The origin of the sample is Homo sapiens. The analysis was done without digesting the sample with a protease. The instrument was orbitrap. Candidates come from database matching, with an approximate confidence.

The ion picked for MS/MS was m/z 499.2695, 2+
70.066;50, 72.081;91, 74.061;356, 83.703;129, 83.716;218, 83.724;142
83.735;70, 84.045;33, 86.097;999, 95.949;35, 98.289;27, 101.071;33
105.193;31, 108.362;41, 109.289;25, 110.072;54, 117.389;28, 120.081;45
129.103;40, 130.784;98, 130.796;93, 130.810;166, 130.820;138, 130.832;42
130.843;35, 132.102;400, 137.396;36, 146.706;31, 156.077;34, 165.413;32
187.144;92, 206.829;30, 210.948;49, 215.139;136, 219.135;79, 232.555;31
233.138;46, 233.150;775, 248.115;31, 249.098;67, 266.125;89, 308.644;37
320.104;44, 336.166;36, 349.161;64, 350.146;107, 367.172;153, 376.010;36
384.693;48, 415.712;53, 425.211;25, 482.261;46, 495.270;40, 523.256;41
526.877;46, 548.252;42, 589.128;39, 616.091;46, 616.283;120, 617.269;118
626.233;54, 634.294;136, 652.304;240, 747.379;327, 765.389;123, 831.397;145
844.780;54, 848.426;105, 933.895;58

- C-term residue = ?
  Leucine or isoleucine, written L/I.

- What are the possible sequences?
  QHTPTSITL (confidence 99%)

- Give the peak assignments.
  immonium P 70.066; immonium T 74.061; immonium Q-NH3 84.045; immonium L/I 86.097; a1 101.071; immonium H 110.072; y1 132.102; y2-H2O 215.139; y2 233.150; b2-H2O 248.115; b2-NH3 249.098; b2 266.125; internal-HTP 336.166; b3-H2O 349.161; b3-NH3 350.146; b3 367.172; b8-NH3^2+ 425.211; b5-NH3 548.252; b6-H2O 634.294; b6 652.304; b7-H2O 747.379; b7 765.389; b8-H2O 848.426

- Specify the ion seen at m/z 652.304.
  At m/z 652.304: b6, corresponding to the first 6 residues (QHTPTS), charge 1+.

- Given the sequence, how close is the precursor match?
  Error in ppm: +0.4 (calculated m/z 499.2693).

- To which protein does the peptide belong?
  Inactive histone-lysine N-methyltransferase 2E (KMT2E, Q8IZD2), residues 207 to 215 (shared; other genes: 1).